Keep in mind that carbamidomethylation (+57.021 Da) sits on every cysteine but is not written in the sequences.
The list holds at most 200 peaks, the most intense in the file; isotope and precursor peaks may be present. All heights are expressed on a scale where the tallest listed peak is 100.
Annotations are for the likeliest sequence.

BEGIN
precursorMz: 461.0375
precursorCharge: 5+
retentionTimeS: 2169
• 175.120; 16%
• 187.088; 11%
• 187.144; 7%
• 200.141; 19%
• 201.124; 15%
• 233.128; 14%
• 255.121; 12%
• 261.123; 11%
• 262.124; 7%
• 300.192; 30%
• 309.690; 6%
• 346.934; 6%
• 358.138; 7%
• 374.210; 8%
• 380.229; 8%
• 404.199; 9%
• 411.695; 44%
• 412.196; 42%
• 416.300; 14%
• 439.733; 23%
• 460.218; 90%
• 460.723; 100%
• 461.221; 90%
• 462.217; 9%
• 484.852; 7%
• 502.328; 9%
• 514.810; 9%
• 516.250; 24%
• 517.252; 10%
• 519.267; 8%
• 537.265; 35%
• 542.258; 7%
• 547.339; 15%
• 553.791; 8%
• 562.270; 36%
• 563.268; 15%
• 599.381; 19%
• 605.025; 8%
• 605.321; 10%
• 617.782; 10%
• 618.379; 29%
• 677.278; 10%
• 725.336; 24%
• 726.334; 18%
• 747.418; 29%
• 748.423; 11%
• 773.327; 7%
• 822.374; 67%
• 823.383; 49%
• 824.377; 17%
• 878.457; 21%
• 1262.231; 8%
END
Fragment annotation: 175.120: y1 +R, 416.300: y3 +LK, 547.339: y4 +M, 618.379: y5 +A, 309.690: y5++, 747.418: y6 +E, 374.210: y6++, 878.457: y7 +M, 439.733: y7++, 553.791: y9++ +DI, 200.141: a2, 748.423: y6 isotope
Ranking: {"NLFNHGKQNAADIMEAMLKR": "90%"}
PTMs: none
Precursor error: -0.3 ppm
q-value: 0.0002
Measured neutral mass: 2300.151 Da

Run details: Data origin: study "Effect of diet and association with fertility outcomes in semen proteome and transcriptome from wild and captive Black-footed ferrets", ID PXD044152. Organism(s): Mustela nigripes. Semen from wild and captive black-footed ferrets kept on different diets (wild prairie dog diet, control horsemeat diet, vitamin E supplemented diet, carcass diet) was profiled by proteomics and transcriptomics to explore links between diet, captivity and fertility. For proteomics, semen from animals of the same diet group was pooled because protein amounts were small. Semen pellets lysed in RIPA buffer with protease/phosphatase inhibitors; S-Trap tryptic digestion; C18 nanoLC (60 min) on Orbitrap Exploris 480, data-dependent top-30 HCD acquisition; label-free quantification with MSFragger/IonQuant. Recorded for this sample: material: semen (pooled by diet group); method: C18 nanoLC 60 min, Orbitrap Exploris 480, data-dependent acquisition. Proteolysis was carried out with trypsin.